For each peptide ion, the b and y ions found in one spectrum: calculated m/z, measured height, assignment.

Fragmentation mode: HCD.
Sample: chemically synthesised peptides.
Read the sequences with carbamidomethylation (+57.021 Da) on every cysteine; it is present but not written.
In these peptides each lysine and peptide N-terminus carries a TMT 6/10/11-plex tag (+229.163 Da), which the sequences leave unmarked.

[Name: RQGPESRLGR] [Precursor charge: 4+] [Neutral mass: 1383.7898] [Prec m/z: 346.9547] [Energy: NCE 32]
175.119	9999 y1
193.639	1200 b1 2+
232.140	4099 y2
257.669	1000 b2 2+
286.179	3401 b3 2+
294.682	9901 y5 2+
334.706	1200 b4 2+
345.224	4499 y3
359.204	3798 y6 2+
385.226	3000 b8 3+
386.271	2099 b1
399.227	2800 b5 2+
407.730	3701 y7 2+
436.241	2800 y8 2+
442.743	1200 b6 2+

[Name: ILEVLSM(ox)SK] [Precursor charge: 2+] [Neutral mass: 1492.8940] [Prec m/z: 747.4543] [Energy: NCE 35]
343.254	9999 b1
376.276	2900 y1
456.338	4399 b2
463.308	3000 y2
585.381	8197 b3
610.343	600 y3
684.449	5600 b4
697.375	1899 y4
797.533	2900 b5
810.459	1300 y5
884.565	1300 b6
909.528	600 y6
1031.601	100 b7
1038.570	400 y7
1151.654	600 y8

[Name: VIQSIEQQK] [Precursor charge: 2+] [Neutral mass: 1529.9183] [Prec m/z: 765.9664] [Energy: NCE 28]
329.239	9999 b1
376.276	6801 y1
442.323	6401 b2
504.334	1899 y2
570.381	4799 b3
632.393	4199 y3
657.413	2800 b4
761.435	4899 y4
770.497	2700 b5
874.520	1800 y5
899.540	2400 b6
961.552	4099 y6
1027.599	800 b7
1089.610	3200 y7
1155.657	700 b8
1202.694	4299 y8

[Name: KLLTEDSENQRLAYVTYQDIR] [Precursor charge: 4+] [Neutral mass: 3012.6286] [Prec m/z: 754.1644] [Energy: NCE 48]
175.119	5600 y1
288.203	9999 y2
294.218	1600 b1 2+
350.760	1200 b2 2+
403.230	200 y3
407.302	800 b3 2+
457.826	300 b4 2+
522.347	700 b5 2+
531.289	100 y4
579.860	1700 b6 2+
587.428	800 b1
591.668	200 b11 3+
623.376	600 b7 2+
629.363	100 b12 3+
653.042	300 b13 3+
687.898	500 b8 2+
694.352	200 y5
700.512	300 b2
744.919	300 b9 2+
795.400	300 y6
808.948	100 b10 2+
813.596	100 b3
886.999	200 b11 2+
894.468	300 y7
928.469	100 y15 2+
1057.531	200 y8
1128.568	200 y9
1158.714	100 b6
1241.652	100 y10

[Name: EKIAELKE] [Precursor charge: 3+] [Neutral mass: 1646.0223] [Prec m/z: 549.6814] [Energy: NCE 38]
358.739	2900 b2 2+
359.213	1300 b1
415.281	3601 b3 2+
450.800	3300 b4 2+
505.318	1899 y2
515.321	5698 b5 2+
571.863	2099 b6 2+
618.402	3000 y3
644.916	2099 y7 2+
716.471	300 b2
747.445	9999 y4
818.482	2800 y5
900.592	300 b4
931.566	1100 y6
1029.635	1100 b5
1142.719	400 b6

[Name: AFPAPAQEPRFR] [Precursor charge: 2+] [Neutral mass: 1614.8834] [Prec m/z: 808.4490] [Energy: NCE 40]
175.119	1200 y1
301.207	9999 b1
322.187	600 y2
448.276	5000 b2
500.770	500 y8 2+
536.288	100 y9 2+
545.328	700 b3
575.341	2099 y4
584.815	300 y10 2+
616.366	1700 b4
647.859	100 b10 2+
658.349	200 y11 2+
704.384	100 y5
784.456	400 b6
832.442	200 y6
903.480	100 y7
912.514	400 b7
1000.532	700 y8
1041.557	500 b8
1071.569	300 y9
1168.622	1100 y10
1315.691	200 y11

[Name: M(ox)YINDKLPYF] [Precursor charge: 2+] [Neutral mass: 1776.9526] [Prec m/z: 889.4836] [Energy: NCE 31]
329.150	900 y2
377.206	1700 b1
426.202	2700 y3
539.286	500 y4
540.269	900 b2
619.853	300 y8 2+
620.344	3601 b6 2+
653.353	1100 b3
676.886	9999 b7 2+
725.412	1400 b8 2+
767.396	500 b4
806.944	3701 b9 2+
882.423	3501 b5
896.544	6899 y5
1011.571	1100 y6
1125.614	2600 y7
1238.698	1400 y8
1239.681	1000 b6
1352.765	1100 b7
1401.762	1999 y9

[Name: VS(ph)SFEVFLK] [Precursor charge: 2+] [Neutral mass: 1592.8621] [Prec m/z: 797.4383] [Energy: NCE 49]
329.239	7597 b1
376.276	9999 y1
489.360	5000 y2
636.428	3999 y3
735.497	1700 y4
864.539	500 y5

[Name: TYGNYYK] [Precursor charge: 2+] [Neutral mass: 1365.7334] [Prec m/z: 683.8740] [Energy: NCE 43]
331.218	9999 b1
376.276	9198 y1
494.281	3000 b2
539.339	6201 y2
551.303	2900 b3
665.346	7402 b4
702.402	2600 y3
816.445	1100 y4
828.409	2900 b5
873.467	2199 y5
991.472	1000 b6
1036.530	1800 y6

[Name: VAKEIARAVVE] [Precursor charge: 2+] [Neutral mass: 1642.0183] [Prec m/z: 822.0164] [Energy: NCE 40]
148.060	1666 y1
247.129	1666 y2
329.239	8705 b1
400.276	4443 b2
500.334	3703 b5 2+
535.852	4260 b6 2+
573.336	2407 y5
613.903	9999 b7 2+
644.373	2593 y6
649.421	6664 b8 2+
657.901	2964 y10 2+
698.956	8705 b9 2+
748.490	4443 b10 2+
886.576	3147 b4
1070.697	1296 b6
1243.757	1296 y9
1314.794	4443 y10

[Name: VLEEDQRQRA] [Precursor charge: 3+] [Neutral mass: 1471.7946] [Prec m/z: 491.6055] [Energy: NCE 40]
246.156	500 y2
329.239	3899 b1
329.691	9999 y5 2+
374.215	1000 y3
387.204	700 y6 2+
442.323	2500 b2
451.726	600 y7 2+
550.301	500 b7 2+
571.365	2800 b3
572.789	500 y9 2+
700.408	1000 b4
815.435	3100 b5

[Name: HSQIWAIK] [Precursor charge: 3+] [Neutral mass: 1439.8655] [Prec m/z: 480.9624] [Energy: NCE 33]
184.118	300 b1 2+
227.634	200 b2 2+
291.664	5200 b3 2+
348.206	1999 b4 2+
367.229	1200 b1
373.742	200 y4 2+
376.276	6899 y1
441.245	1600 b5 2+
454.261	1200 b2
476.764	3401 b6 2+
489.360	8197 y2
560.397	9999 y3
582.320	6498 b3
695.404	5200 b4
746.476	4499 y4
859.560	400 y5
881.483	300 b5
952.520	300 b6

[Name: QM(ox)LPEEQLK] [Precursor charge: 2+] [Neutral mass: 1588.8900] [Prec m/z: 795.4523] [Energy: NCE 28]
358.229	7900 b1
376.276	7900 y1
486.782	600 y6 2+
489.360	3000 y2
505.264	4699 b2
617.418	3501 y3
618.348	8300 b3
746.461	2700 y4
844.444	1100 b5
875.504	500 y5
972.556	9999 y6
1085.640	1700 y7
1101.545	800 b7
1214.629	1100 b8
1232.676	1400 y8

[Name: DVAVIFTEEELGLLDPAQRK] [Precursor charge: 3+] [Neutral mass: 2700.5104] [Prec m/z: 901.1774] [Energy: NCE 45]
345.197	6000 b1
376.276	3300 y1
414.766	5200 y5 2+
444.266	4499 b2
515.303	9799 b3
614.371	9999 b4
727.455	5297 b5
828.525	7402 y5
874.524	1500 b6
943.552	200 y6
975.571	300 b7
1056.636	200 y7
1104.614	400 b8
1226.742	300 y9
1233.656	200 b9
1362.699	200 b10